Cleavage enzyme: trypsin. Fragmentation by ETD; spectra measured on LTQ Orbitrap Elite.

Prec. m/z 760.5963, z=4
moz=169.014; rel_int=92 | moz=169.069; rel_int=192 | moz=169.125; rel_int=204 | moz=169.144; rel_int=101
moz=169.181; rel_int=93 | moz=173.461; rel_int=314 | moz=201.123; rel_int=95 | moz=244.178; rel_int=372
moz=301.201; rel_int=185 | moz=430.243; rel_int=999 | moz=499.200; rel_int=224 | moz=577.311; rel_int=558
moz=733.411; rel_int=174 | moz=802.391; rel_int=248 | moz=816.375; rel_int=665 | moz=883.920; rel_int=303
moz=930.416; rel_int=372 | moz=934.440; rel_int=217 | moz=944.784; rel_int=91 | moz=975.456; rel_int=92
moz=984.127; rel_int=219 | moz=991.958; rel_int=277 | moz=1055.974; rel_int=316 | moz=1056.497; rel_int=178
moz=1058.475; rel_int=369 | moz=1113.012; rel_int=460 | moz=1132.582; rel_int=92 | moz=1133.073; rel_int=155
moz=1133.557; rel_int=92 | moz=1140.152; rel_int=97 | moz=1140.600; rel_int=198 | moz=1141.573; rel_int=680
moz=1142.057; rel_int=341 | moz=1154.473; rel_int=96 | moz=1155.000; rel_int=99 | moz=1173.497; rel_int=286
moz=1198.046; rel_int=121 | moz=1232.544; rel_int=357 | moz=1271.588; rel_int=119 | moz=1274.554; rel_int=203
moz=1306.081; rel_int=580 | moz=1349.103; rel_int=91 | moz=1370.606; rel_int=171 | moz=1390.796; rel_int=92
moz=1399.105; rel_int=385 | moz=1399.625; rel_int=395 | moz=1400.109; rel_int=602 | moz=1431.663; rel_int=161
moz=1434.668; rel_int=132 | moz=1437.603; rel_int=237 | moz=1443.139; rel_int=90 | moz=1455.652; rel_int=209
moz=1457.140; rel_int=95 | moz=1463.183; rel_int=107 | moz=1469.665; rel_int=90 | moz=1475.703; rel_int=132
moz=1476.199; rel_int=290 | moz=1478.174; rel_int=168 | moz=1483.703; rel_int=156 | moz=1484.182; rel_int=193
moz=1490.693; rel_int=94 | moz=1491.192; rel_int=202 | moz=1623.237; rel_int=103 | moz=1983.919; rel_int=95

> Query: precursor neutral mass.
Neutral mass = 4 × (m/z − 1.00728) = 3038.356 Da.

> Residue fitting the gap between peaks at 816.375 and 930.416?
Between the peaks lies a gap of 114.041, matching asparagine (N), for which the residue mass is 114.043.

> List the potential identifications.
{"YGC(+57.02)TFIGNQDTYETHLETC(+57.02)RFEGLK": "99%"}

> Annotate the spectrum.
244.178 -> z2 +LK; 301.201 -> z3 +G; 430.243 -> z4 +E; 577.311 -> z5 +F; 733.411 -> z6 +R; 802.391 -> z13++; 883.920 -> z14++ +Y; 934.440 -> z15++ +T; 991.958 -> z16++ +D; 1055.974 -> z17++ +Q; 1113.012 -> z18++ +N; 1198.046 -> z20++ +IG; 1271.588 -> z21++ +F; 499.200 -> c4; 816.375 -> c7 +FIG; 930.416 -> c8 +N; 1058.475 -> c9 +Q; 1173.497 -> c10 +D; 1274.554 -> c11 +T; 1437.603 -> c12 +Y; 1154.473 -> c19++; 1232.544 -> c20++ +R; 1306.081 -> c21++ +F; 1370.606 -> c22++ +E; 1399.105 -> c23++ +G; 1455.652 -> c24++ +L; 1983.919 -> z16+H

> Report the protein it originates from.
E3 ubiquitin-protein ligase TRAF7 (Traf7, Q922B6), residues 188 to 212.

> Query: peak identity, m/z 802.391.
m/z 802.391 represents z13++, namely the last 13 residues (ETHLETCRFEGLK), charge 2+.

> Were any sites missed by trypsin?
Yes, 1: after R20.